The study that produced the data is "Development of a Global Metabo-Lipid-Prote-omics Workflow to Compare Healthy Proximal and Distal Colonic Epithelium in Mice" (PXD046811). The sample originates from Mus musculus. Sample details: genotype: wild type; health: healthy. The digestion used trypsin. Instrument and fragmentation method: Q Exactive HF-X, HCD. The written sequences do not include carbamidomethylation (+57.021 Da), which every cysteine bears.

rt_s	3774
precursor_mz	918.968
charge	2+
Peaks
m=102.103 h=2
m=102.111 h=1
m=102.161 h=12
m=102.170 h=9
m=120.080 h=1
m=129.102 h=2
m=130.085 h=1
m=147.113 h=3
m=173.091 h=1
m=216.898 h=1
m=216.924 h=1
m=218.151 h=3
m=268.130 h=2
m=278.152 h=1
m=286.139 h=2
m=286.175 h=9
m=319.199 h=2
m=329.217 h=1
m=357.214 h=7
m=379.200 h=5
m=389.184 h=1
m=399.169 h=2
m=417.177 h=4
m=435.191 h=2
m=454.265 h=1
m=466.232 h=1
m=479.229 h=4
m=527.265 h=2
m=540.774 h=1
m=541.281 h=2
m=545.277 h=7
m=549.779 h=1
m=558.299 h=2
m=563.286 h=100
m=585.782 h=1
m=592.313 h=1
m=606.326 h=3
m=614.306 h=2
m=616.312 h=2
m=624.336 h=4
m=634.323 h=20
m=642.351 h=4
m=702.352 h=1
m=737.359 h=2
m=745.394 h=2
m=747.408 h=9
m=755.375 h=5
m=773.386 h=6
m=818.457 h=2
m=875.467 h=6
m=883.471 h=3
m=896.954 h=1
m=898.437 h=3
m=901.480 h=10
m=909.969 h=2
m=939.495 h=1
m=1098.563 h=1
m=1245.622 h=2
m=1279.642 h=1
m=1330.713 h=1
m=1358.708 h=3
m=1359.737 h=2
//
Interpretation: SQSVRPGADVTFICTAK [0.99]
Molecular formula: C78H129N23O26S
Calculated monoisotopic mass: 1835.9200 Da
Explained intensity: 48%
Bonds covered: 9 of 16
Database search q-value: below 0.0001
Protein: Basement membrane-specific heparan sulfate proteoglycan core protein (Hspg2, Q05793)
Residues: 1779-1795
Organism: Mus musculus
Precursor neutral mass: 1835.921 Da
Residues whose order the peaks leave open: S1-R5, P6-G7, A8-D9, V10-T11
Fragment assignments: 147.113 y1; 218.151 y2; 319.199 y3; 479.229 y4; 592.313 y5; 939.495 y8; 563.286 y10 2+; 1279.642 y12; 558.299 b5; 898.437 b9; 1098.563 b11; 549.779 b11 2+; 1245.622 b12; 1358.708 b13; 129.102 y1-H2O; 130.085 y1-NH3; 541.281 b5-NH3; 540.774 b11-H2O 2+; 614.306 b12-H2O 2+; 1330.713 a13; 909.969 parent-H2O 2+; 173.091 internal-TA; 286.139 internal-ADV; 120.080 F immonium